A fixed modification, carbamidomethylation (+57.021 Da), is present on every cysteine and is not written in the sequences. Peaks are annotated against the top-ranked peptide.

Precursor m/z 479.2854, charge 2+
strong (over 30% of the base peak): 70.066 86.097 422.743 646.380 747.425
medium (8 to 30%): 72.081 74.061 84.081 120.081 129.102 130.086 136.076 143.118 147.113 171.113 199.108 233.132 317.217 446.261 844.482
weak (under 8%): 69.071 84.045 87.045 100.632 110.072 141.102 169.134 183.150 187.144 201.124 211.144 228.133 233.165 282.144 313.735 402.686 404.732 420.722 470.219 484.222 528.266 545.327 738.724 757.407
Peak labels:
- y1, 147.113
- y3, 317.217
- y4, 446.261
- y5, 545.327
- y6, 646.380
- y7, 747.425
- y8, 844.482
- y8(2+), 422.743
- b2, 211.144
- y1-18, 129.102
- y1-17, 130.086
- a2, 183.150
- internal GL-28, 143.118
- internal GL, 171.113
- internal PT, 199.108
- internal TV, 201.124
- internal PTTVE, 528.266
- immonium P, 70.066
- immonium V, 72.081
- immonium T, 74.061
- immonium E-18, 84.045
- immonium K-17, 84.081
- immonium L/I, 86.097
Shortlist:
* IPTTVEGLK | secure, 99%
Monoisotopic mass: 956.5542 Da; Precursor error: +2.1 ppm; Matched intensity: 84%; Bonds covered: 7 of 8; Protein's organism: Anaerostipes caccae; Observed mass: 956.556 Da; Order taken from the database: G7-L8

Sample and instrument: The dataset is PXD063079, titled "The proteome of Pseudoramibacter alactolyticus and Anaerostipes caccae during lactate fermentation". The study covers Anaerostipes caccae and Pseudoramibacter alactolyticus. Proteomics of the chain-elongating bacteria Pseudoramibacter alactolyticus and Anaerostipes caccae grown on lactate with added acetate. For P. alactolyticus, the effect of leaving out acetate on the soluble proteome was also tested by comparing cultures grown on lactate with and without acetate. The sample: material: cells; time: mid-exponential phase. The enzyme used for digestion was trypsin. For these measurements the instrument was Q Exactive and fragmentation was done by HCD.